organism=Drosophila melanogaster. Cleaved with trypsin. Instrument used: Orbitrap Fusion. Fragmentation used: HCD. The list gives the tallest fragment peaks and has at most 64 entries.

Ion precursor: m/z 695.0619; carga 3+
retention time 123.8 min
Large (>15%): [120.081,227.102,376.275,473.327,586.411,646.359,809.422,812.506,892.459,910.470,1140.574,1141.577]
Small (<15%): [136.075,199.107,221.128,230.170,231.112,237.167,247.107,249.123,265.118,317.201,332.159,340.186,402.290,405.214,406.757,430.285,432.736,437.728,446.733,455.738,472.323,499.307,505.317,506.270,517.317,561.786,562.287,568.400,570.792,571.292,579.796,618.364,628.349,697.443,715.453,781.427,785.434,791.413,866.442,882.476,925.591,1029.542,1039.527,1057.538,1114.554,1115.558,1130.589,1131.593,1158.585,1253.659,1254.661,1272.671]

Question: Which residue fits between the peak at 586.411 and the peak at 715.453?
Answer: The residue mass of glutamate (E) is 129.043, which matches the gap of 129.042.

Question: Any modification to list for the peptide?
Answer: The answer is yes: a TMT 6/10/11-plex tag on the N-terminus and a TMT 6/10/11-plex tag on K14.

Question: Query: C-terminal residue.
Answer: Lysine [K].

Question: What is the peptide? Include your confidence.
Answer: (+229.16)-SLSEYTFTLPELPK(+229.16)
Estimated probability: 99%

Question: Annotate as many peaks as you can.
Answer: 120.081 -> F immonium | 136.075 -> Y immonium | 199.107 -> internal PE-CO | 221.128 -> internal TF-CO | 227.102 -> internal PE | 230.170 -> whole tag | 231.112 -> internal TF-H2O | 237.167 -> y2++ | 247.107 -> internal YT-H2O | 249.123 -> internal TF | 265.118 -> internal YT | 317.201 -> b1 | 340.186 -> internal LPE | 376.275 -> y1 | 402.290 -> a2 | 406.757 -> y5++ | 430.285 -> b2 | 473.327 -> y2 | 499.307 -> b3-H2O | 517.317 -> b3 | 568.400 -> y3-H2O | 586.411 -> y3 | 618.364 -> a4 | 628.349 -> b4-H2O | 646.359 -> b4 | 697.443 -> y4-H2O | 715.453 -> y4 | 781.427 -> a5 | 791.413 -> b5-H2O | 809.422 -> b5 | 812.506 -> y5 | 882.476 -> a6 | 892.459 -> b6-H2O | 910.470 -> b6 | 925.591 -> y6 | 1029.542 -> a7 | 1039.527 -> b7-H2O | 1057.538 -> b7 | 1130.589 -> a8 | 1131.593 -> a8 iso1 | 1140.574 -> b8-H2O | 1141.577 -> b8-H2O iso1 | 1158.585 -> b8 | 1253.659 -> b9-H2O | 1254.661 -> b9-H2O iso1

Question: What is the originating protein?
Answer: Klaroid, isoform D (koi, A1Z6Q0), residues 373 to 386.

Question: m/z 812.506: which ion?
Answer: The peak at m/z 812.506 is assigned to y5, which represents the last 5 residues (PELPK), charge 1+.